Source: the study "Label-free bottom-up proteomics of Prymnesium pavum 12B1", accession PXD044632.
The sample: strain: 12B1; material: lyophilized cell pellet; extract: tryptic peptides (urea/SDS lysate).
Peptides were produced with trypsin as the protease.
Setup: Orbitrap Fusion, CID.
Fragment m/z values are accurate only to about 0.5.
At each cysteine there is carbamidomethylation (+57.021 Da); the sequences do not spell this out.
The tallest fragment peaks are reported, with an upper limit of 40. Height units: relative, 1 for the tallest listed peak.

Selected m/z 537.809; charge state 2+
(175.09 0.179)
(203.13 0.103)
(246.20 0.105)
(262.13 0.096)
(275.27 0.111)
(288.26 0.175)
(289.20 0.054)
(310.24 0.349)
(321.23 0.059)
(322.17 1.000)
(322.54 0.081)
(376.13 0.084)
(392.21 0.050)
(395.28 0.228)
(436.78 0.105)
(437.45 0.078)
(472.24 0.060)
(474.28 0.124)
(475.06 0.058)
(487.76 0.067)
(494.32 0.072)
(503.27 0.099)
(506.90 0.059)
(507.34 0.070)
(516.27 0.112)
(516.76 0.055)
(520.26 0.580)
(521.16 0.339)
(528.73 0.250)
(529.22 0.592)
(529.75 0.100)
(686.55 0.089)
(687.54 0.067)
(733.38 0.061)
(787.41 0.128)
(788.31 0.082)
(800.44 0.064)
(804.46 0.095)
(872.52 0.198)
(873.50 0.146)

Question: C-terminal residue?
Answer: Residue: lysine (K).

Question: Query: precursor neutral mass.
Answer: Neutral mass = 2 × (m/z − 1.00728) = 1073.603 Da.

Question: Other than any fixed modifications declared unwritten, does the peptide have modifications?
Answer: Negative.

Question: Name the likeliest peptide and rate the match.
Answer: TTGEQVAIKK
Confidence in the match: 0.99
Other candidates: none in contention

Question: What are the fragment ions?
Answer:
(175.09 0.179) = a2
(203.13 0.103) = b2
(246.20 0.105) = unassigned
(262.13 0.096) = unassigned
(275.27 0.111) = y2
(288.26 0.175) = unassigned
(289.20 0.054) = unassigned
(310.24 0.349) = unassigned
(321.23 0.059) = unassigned
(322.17 1.000) = unassigned
(322.54 0.081) = unassigned
(376.13 0.084) = unassigned
(392.21 0.050) = unassigned
(395.28 0.228) = unassigned
(436.78 0.105) = y8^2+
(437.45 0.078) = unassigned
(472.24 0.060) = unassigned
(474.28 0.124) = unassigned
(475.06 0.058) = unassigned
(487.76 0.067) = unassigned
(494.32 0.072) = unassigned
(503.27 0.099) = unassigned
(506.90 0.059) = unassigned
(507.34 0.070) = unassigned
(516.27 0.112) = unassigned
(516.76 0.055) = unassigned
(520.26 0.580) = unassigned
(521.16 0.339) = unassigned
(528.73 0.250) = unassigned
(529.22 0.592) = parent-18^2+
(529.75 0.100) = unassigned
(686.55 0.089) = y6
(687.54 0.067) = unassigned
(733.38 0.061) = unassigned
(787.41 0.128) = unassigned
(788.31 0.082) = unassigned
(800.44 0.064) = b8
(804.46 0.095) = unassigned
(872.52 0.198) = y8
(873.50 0.146) = unassigned

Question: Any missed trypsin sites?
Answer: Missed after K9; count 1.

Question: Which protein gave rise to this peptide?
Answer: Mitogen-activated protein kinase (AB1Y20_005789, A0AB34J0F1), residues 44 to 53.